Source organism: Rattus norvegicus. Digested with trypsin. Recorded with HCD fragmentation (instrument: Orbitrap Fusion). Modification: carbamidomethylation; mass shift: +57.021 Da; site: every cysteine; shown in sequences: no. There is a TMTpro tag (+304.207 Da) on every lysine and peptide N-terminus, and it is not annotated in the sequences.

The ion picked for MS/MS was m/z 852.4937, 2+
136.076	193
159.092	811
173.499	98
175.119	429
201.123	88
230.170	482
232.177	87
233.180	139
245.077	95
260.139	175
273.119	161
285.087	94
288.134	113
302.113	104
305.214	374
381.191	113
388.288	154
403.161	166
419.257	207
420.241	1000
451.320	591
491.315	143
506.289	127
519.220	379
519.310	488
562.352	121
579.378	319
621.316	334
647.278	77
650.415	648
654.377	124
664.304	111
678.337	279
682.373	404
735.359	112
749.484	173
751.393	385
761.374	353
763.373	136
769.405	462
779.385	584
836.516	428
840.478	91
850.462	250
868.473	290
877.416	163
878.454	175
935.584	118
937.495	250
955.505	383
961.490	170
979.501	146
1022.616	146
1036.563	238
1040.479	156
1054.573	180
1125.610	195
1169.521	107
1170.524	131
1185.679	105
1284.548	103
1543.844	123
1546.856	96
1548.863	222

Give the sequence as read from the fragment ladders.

Taking the precursor at m/z 852.4937 with its charge of 2+, we get a neutral mass of 1702.973 Da.

y ladder (C-terminus first), start = water + proton (19.018):
y1 451.320: +432.302 = K(+304.21)
y2 579.378: +128.058 = Q
y3 650.415: +71.037 = A
y4 749.484: +99.069 = V
y5 836.516: +87.032 = S
y6 935.584: +99.068 = V
y7 1022.616: +87.032 = S
y8 1185.679: +163.063 = Y
Step from the last y ion to MH+: 518.30 = a gap that fits D + V, after taking off the terminal +304.21 (order open)

b fragments, read from the N-terminus, starting with one proton (1.007):
b1 420.241: +419.234 = D with the terminal +304.21
b2 519.310: +99.069 = V
b3 682.373: +163.063 = Y
b4 769.405: +87.032 = S
b5 868.473: +99.068 = V
b6 955.505: +87.032 = S
b7 1054.573: +99.068 = V
b8 1125.610: +71.037 = A
What is left from the last b ion to MH+ less water: 560.36 = a gap that fits K(+304.21) + Q (order open)

matched_peptide = DVYSVSVAQK; calculated_mass = 1702.975 Da.

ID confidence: secure, 99%
Labelled peaks:
136.076	imm(Y)
305.214	tag ion
420.241	b1
451.320	y1
491.315	a2
519.310	b2
562.352	y2-NH3
579.378	y2
650.415	y3
654.377	a3
682.373	b3
749.484	y4
751.393	b4-H2O
769.405	b4
836.516	y5
840.478	a5
850.462	b5-H2O
868.473	b5
935.584	y6
937.495	b6-H2O
955.505	b6
1022.616	y7
1036.563	b7-H2O
1054.573	b7
1125.610	b8
1185.679	y8